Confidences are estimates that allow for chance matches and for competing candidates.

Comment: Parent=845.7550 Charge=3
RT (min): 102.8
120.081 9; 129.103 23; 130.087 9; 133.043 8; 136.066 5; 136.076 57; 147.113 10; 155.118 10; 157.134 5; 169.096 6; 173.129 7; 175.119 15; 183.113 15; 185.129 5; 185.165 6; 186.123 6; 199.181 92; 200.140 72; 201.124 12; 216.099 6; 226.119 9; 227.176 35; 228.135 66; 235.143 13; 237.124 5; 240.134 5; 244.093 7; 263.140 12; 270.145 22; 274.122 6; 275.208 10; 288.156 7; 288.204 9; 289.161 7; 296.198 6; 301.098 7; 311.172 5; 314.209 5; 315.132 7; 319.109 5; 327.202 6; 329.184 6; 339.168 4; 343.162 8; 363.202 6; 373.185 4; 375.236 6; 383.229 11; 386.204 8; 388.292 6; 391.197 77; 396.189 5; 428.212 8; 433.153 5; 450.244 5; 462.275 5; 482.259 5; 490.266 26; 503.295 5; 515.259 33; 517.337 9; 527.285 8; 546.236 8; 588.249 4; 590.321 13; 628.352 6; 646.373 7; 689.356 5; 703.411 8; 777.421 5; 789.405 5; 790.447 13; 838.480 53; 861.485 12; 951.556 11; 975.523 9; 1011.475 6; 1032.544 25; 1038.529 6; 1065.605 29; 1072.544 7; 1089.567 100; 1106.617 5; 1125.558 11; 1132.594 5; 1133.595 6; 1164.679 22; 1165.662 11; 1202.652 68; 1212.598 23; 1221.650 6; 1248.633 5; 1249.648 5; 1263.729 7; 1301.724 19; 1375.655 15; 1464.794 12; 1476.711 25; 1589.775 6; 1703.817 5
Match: IISSLC(cam)GTNITYSSNFMEELKK
Probability correct: 0.99
Modifications: carbamidomethylation on C6; Molecular formula: C110H179N27O37S2; Theoretical neutral mass: 2534.2397 Da; Error: +1.4 ppm; Bond coverage: 16 of 21; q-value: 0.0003; Observed mass: 2534.243 Da; Order not shown by the fragments: S4-L5, C6-T8, N15-F16
Peak labels:
120.081	immonium F
129.103	y1-18
130.087	y1-17
133.043	immonium C(cam)
136.076	immonium Y
147.113	y1
199.181	a2
227.176	b2
270.145	internal ISS-18
275.208	y2
288.156	internal ISS
296.198	b3-18
301.098	internal C(cam)GT-18
311.172	internal TNI-18
314.209	b3
319.109	internal C(cam)GT
329.184	internal TNI
383.229	b4-18
386.204	internal GTNI
388.292	y3
433.153	internal C(cam)GTN
517.337	y4
646.373	y5
777.421	y6
1011.475	y17^2
1038.529	y8
1125.558	y9
1212.598	y10
1375.655	y11
1476.711	y12
1589.775	y13
1703.817	y14
Further peaks fit a co-eluting peptide: NIYVIGGNASISQSIR (2+), giving y1 175.119, b2 228.135, y2 288.204, y3 375.236, b3 391.197, b4 490.266, y4 503.295, y6 703.411, y7 790.447, y8 861.485, y9 975.523, y10 1032.544, y11 1089.567, y12 1202.652, y13 1301.724

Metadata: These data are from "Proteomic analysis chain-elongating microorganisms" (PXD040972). Sample details: organism: Clostridium kluyveri-dominated enrichment culture; material: cell pellet; medium: mineral medium. Proteolysis: trypsin. Run on Q Exactive, fragmented with HCD.